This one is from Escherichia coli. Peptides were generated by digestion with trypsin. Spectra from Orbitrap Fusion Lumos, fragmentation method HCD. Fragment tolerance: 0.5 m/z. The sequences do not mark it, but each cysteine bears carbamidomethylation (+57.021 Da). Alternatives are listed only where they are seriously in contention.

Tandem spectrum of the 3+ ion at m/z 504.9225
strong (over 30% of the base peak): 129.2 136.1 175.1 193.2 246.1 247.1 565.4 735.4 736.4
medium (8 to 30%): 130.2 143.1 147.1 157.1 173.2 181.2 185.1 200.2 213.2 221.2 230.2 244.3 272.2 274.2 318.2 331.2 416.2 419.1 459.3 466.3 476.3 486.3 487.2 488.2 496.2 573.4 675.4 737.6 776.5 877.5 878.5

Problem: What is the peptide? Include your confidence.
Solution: GYAGDTATTSEIKAK
Conf.: 0.99
Competing matches: none close

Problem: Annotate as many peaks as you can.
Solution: 193.2: a2 | 136.1: immonium Y | 129.2: y1-H2O | 565.4: b6 | 175.1: b4++ | 331.2: b4-H2O | 877.5: y8 | 221.2: b2 | 147.1: y1 | 274.2: b3-H2O | 230.2: y4++ | 776.5: y7 | 486.3: y14+++ | 675.4: y6 | 459.3: y4 | 200.2: y2-H2O | 878.5: y8 13C